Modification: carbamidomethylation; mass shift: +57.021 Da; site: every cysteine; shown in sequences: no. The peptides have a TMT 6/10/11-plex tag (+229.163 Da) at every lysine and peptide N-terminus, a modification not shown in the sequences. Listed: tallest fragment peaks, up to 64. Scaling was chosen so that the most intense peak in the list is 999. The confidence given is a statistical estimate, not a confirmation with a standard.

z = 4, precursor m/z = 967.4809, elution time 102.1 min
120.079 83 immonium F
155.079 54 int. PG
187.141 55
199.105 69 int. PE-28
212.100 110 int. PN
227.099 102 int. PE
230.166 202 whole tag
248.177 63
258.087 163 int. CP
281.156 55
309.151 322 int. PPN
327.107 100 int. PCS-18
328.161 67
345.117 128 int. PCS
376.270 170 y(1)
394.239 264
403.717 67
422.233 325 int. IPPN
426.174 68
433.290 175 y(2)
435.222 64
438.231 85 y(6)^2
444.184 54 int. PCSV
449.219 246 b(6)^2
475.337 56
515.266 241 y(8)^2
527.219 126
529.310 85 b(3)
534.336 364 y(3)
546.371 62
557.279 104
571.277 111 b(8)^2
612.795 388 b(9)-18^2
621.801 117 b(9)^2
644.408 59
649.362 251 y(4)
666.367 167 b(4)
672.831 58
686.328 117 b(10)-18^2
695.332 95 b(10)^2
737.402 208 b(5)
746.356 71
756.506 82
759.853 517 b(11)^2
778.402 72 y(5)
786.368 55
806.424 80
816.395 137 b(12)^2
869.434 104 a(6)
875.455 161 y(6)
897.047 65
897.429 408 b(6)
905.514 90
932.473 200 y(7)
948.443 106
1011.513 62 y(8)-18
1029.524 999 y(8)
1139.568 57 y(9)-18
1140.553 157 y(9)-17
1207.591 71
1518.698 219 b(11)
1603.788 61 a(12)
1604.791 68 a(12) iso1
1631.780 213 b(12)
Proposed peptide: LGEHACPFTFEIPPNLPCSVTLQPGPEDTGK
Probability: 99%
Monoisotopic mass: 3865.9425 Da
Precursor error: -12.4 ppm
Bonds covered: 17 of 30
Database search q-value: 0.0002

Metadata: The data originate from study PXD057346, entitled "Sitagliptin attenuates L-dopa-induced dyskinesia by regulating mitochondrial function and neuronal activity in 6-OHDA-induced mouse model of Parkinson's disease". Source species: Mus musculus. The sample: run type: fraction series; material: striatum; mixed conditions: vehicle + L-dopa and sitagliptin + L-dopa; fraction: fraction 07. The protein sample was treated with trypsin for digestion. Peptides were fragmented with HCD and the spectra were recorded on Orbitrap Exploris 240.